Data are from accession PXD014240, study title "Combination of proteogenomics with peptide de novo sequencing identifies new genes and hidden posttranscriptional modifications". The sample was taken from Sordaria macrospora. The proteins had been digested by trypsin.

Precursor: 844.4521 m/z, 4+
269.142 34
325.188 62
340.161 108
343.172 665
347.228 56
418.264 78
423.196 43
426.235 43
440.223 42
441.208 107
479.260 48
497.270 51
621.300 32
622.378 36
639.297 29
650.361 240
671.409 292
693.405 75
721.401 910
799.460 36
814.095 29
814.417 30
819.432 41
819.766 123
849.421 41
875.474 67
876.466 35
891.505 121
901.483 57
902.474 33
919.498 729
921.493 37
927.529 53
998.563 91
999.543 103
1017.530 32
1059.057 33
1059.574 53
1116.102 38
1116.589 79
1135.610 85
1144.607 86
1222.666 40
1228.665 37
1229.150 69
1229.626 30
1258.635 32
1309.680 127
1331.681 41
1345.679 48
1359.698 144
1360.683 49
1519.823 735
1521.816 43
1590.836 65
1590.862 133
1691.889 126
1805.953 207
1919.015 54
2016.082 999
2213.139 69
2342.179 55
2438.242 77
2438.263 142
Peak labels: 347.228 -> y3 | 418.264 -> y4 | 671.409 -> y7 | 799.460 -> y8 | 927.529 -> y9 | 998.563 -> y10 | 1135.610 -> y11 | 1222.666 -> y12 | 1309.680 -> y13 | 1519.823 -> y15 | 1590.862 -> y16 | 1691.889 -> y17 | 1805.953 -> y18 | 1919.015 -> y19 | 2016.082 -> y20 | 1059.057 -> y21++ | 1116.102 -> y22++ | 1228.665 -> y24++ | 819.432 -> y24+++ | 343.172 -> b3 | 440.223 -> b4 | 269.142 -> b5++ | 650.361 -> b6 | 721.401 -> b7 | 919.498 -> b9 | 1144.607 -> b11 | 1258.635 -> b12 | 1359.698 -> b13 | 2213.139 -> y22-H2O | 2342.179 -> y23-NH3 | 2438.263 -> y24-H2O | 423.196 -> b4-NH3 | 901.483 -> b9-H2O | 902.474 -> b9-NH3 | 693.405 -> a7 | 891.505 -> a9 | 325.188 -> PLN internal | 340.161 -> PQN internal | 426.235 -> NTPL internal | 441.208 -> TPQN internal | 497.270 -> PLNTA internal
First choice: RADPPIAPTPQNTPLNTAPISSHAQQPGVASIK, 99%
Calculated monoisotopic mass: 3373.7743 Da
Explained intensity: 86%
Bond coverage: 23 of 32
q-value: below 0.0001
From protein: Nucleosome assembly protein (SMACR_04506, A0A8S9A309)
Protein's organism: Sordaria macrospora
Precursor neutral mass: 3373.779 Da
Stretches of unproven order: R1-D3, P8-T9, P10-Q11, P19-I20, P27-V29, S31-K33